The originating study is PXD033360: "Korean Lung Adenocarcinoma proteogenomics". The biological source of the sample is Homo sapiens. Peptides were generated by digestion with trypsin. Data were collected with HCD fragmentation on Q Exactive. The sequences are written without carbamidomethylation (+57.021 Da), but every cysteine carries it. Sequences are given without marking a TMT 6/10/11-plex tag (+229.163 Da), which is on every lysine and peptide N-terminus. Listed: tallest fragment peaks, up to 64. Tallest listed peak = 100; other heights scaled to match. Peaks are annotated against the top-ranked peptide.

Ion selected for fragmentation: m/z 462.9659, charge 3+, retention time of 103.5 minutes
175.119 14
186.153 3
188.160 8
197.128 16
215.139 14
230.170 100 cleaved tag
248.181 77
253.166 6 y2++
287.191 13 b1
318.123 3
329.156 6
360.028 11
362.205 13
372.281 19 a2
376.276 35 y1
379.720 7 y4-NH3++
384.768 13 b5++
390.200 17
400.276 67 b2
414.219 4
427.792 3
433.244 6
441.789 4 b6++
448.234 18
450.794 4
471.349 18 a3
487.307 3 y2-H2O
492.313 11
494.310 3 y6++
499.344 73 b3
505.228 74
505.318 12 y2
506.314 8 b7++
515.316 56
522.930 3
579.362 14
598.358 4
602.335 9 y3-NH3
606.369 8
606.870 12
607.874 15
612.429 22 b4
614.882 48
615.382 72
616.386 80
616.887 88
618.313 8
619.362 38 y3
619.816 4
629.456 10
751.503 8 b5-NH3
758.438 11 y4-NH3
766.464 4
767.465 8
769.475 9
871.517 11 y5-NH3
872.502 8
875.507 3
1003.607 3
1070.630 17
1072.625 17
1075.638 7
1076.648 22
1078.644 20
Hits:
1. GLVLRNEK | confident, 99%
Chemical formula: C56[13C]8H113N15[15N]2O16; Matched intensity: 36%; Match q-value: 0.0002; Stretches of unproven order: none